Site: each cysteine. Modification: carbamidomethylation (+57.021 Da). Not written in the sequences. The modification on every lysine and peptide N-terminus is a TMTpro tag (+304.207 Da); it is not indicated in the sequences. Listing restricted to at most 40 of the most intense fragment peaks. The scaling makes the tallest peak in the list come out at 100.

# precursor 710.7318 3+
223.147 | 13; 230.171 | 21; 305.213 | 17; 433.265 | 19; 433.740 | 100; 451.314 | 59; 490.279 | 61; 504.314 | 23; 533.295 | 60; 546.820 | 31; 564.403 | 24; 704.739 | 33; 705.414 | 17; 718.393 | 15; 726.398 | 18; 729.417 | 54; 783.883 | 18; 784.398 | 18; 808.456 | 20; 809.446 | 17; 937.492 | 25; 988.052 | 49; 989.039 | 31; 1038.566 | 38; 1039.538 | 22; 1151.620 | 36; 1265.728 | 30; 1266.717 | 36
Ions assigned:
451.314  y1+ +K
564.403  y2+ +L
808.456  y4+ +ED
937.492  y5+ +E
1038.566  y6+ +T
1151.620  y7+ +I
533.295  b2+ +NN
729.417  b4+ +PV
433.740  b5++ +H
490.279  b6++ +L
546.820  b7++ +I
726.398  b10++ +TEE
704.739  parent-H2O+++
305.213  whole tag
ID: NNPVHLITEEDLK [99%]
Modified residues: only the fixed ones
Formula: C82[13C]14H158N20[15N]4O29
Share of listed intensity explained: 64%
Residues the ladder does not order: N1-N2, P3-V4

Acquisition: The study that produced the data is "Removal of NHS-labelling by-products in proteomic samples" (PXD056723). Species listed for the study: Homo sapiens and Bos taurus. Sample conditions: strain: Expi293; material: cell line tryptic peptides; treatment: Tris quench. Proteolysis was carried out with trypsin. MS2 spectra: HCD, acquired on Orbitrap Ascend.